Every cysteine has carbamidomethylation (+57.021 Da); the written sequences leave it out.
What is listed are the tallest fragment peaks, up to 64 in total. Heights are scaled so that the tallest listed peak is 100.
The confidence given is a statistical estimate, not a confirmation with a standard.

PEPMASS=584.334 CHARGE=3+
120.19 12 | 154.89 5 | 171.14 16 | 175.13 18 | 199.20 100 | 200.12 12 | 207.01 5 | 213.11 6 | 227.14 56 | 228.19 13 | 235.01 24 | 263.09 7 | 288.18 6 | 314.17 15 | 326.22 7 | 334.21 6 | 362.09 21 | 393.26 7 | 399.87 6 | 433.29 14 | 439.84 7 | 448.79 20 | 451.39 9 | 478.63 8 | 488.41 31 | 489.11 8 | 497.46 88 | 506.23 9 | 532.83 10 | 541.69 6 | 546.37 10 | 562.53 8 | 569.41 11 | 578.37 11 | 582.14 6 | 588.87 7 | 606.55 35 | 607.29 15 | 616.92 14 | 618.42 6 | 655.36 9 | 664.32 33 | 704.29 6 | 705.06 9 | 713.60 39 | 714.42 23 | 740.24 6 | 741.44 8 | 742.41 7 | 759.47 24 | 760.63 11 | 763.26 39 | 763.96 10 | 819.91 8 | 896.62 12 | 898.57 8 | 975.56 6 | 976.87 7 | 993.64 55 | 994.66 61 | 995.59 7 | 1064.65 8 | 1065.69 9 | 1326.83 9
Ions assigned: 120.19 [immonium F], 175.13 [y1], 199.20 [a2], 227.14 [b2], 288.18 [y2], 326.22 [b3], 439.84 [y7-18^2+], 448.79 [y7^2+], 497.46 [y8^2+], 532.83 [y9^2+], 578.37 [precursor-18^3+], 606.55 [y10^2+], 664.32 [y11^2+], 713.60 [y12^2+], 741.44 [y6-18], 759.47 [y6], 760.63 [y6 isotope], 763.26 [y13^2+], 819.91 [y14^2+], 896.62 [y7], 975.56 [y8-18], 993.64 [y8], 1064.65 [y9], 1326.83 [y11]
Sequence: LLVVDFAPHTLEQLR (prob. 99%)
Backbone bonds with an ion: 11 of 14; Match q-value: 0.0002; Observed mass: 1749.980 Da; Stretches of unproven order: T10-Q13

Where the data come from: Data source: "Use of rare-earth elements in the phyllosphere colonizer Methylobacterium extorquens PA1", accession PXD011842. The sample analysed here came from Methylorubrum extorquens PA1. The protease used was trypsin. Setup: Orbitrap Fusion, HCD. Fragment tolerance: 0.5 m/z.